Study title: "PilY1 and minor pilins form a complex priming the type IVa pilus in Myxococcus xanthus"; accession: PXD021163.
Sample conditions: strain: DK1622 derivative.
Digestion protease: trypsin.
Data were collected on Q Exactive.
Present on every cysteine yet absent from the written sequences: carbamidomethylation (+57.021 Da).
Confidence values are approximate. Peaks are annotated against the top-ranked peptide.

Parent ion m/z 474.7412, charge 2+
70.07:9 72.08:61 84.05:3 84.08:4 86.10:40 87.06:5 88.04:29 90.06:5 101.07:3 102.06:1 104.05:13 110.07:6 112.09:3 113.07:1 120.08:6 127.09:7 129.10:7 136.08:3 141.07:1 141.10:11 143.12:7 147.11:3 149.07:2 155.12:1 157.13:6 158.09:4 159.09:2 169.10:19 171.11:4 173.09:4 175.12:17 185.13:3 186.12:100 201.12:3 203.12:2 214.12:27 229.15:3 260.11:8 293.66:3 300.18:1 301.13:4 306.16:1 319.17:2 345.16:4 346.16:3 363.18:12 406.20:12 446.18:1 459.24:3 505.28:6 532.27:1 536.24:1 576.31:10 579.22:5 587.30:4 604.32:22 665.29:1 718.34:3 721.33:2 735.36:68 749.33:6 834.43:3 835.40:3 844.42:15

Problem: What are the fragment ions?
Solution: 175.12 -> y1+ | 306.16 -> y2+ | 363.18 -> y3+ | 604.32 -> y5+ | 735.36 -> y6+ | 834.43 -> y7+ | 214.12 -> b2+ | 345.16 -> b3+ | 158.09 -> y1-NH3+ | 346.16 -> y3-NH3+ | 459.24 -> y4-NH3+ | 587.30 -> y5-NH3+ | 718.34 -> y6-NH3+ | 87.06 -> a1+ | 186.12 -> a2+ | 143.12 -> internal-IG-CO | 171.11 -> internal-IG | 260.11 -> internal-MQ | 72.08 -> immonium V | 84.05 -> immonium Q-NH3 | 86.10 -> immonium L/I | 101.07 -> immonium Q | 104.05 -> immonium M | 112.09 -> immonium R-NH3

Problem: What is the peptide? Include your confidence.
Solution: NVMQIGMR (0.99)

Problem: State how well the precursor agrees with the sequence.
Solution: Error -0.3 ppm vs. calculated m/z 474.7413.

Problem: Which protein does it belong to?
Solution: Lipoprotein (MXAN_4344, Q1D4A6), residues 48 to 55.

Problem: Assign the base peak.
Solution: m/z 186.12 = a2+; the first 2 residues (NV), charge 1+, minus CO.